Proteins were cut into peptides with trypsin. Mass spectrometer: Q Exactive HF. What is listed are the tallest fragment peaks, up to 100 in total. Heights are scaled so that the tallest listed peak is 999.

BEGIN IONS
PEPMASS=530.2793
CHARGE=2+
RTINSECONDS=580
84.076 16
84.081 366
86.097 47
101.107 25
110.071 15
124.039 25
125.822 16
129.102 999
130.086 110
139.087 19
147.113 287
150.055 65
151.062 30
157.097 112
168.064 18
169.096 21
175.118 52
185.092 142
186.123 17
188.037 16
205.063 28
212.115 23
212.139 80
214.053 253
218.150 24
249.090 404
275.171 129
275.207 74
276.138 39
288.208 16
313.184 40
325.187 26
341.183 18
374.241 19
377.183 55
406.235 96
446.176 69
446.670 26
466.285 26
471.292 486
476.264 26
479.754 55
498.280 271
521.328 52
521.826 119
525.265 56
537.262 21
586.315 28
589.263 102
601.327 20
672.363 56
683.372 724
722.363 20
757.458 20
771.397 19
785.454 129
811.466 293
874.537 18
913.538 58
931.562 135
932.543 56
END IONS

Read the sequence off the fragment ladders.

Precursor at m/z 530.2793 and 2+, hence neutral mass 1058.544 Da.

Reading from the C-terminal end, the y series starts at water plus a proton (19.018):
y1 147.113: +128.095 = K
y2 218.150: +71.037 = A
y3 275.171: +57.021 = G
y4 374.241: +99.070 = V
y5 471.292: +97.051 = P
y6 586.315: +115.023 = D
y7 683.372: +97.057 = P
y8 811.466: +128.094 = K
The whole peptide (MH+) lies 248.09 above the last y ion, matching a gap, perhaps M(+15.99) + T

b ions, from the N-terminus, starting at a proton (1.007):
b2 249.090: +248.083 = a gap, perhaps M(+15.99) + T
b3 377.183: +128.093 = K
b5 589.263: +212.080 = a gap, perhaps D + P

Partial sequence: [248.083 Da]KPDPVGAK.

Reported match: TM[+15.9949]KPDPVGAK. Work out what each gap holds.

248.083 = TM[+15.9949] (calculated 248.083)
Total: 1058.543 Da calculated, 1058.544 Da from the precursor.

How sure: near certain
Identified fragments: y1 (147.113), y2 (218.150), y3 (275.171), y4 (374.241), y5 (471.292), y6 (586.315), y7 (683.372), y8 (811.466), y8++ (406.235), y9++ (479.754), b2 (249.090), b3 (377.183), b5 (589.263), y1-H2O (129.102), y1-NH3 (130.086), b2-CH4SO (185.092), b3-CH4SO (313.184), b5-CH4SO (525.265), prec-CH4SO++ (498.280), int VG (157.097), int M[+15.9949]K (276.138), int PVGA (325.187), int KPD (341.183), int PDPVGA (537.262), K-NH3 immonium (84.081), K immonium (101.107)
Probable second peptide in the scan: KGSSLQAIKK/2 at m/z 530.33, with b2 (186.123), y2 (275.207), b6 (601.327), b7 (672.363), b8 (785.454), y8 (874.537)